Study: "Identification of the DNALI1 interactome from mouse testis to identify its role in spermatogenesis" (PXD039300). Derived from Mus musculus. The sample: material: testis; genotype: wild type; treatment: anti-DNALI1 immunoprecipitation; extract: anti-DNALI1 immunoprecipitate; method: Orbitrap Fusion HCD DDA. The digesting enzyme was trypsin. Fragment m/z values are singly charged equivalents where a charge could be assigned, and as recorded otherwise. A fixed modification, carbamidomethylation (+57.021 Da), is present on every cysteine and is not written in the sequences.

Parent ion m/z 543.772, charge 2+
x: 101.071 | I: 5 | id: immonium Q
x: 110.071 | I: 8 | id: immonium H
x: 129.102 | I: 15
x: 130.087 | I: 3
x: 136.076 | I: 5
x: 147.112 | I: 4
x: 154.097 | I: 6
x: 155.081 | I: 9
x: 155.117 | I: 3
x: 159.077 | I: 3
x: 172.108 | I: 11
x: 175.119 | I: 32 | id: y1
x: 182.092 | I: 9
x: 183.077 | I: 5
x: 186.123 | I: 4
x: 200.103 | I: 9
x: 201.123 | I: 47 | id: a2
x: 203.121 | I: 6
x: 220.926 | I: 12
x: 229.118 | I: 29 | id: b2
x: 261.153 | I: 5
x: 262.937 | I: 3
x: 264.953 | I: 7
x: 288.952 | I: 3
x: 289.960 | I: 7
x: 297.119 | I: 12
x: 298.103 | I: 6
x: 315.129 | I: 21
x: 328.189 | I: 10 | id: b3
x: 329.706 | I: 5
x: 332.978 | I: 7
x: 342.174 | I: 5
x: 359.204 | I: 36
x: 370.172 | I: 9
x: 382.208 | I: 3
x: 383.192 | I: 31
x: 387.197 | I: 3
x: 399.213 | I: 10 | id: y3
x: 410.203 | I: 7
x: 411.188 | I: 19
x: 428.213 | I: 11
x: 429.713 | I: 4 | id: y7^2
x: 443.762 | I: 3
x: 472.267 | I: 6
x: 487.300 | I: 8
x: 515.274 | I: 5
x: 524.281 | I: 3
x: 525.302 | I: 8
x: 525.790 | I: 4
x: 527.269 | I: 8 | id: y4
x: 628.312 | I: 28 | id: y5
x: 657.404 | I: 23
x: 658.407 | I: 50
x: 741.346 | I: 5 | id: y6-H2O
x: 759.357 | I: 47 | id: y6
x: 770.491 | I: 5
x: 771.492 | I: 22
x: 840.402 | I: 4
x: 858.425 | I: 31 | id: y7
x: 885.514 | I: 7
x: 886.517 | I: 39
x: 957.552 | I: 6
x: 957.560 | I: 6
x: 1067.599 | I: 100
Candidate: DIVMTQSHR - very high
PTMs: none; Elemental formula: C44H75N15O15S; Organism: Mus musculus; Cleavage: one end was not made by the enzyme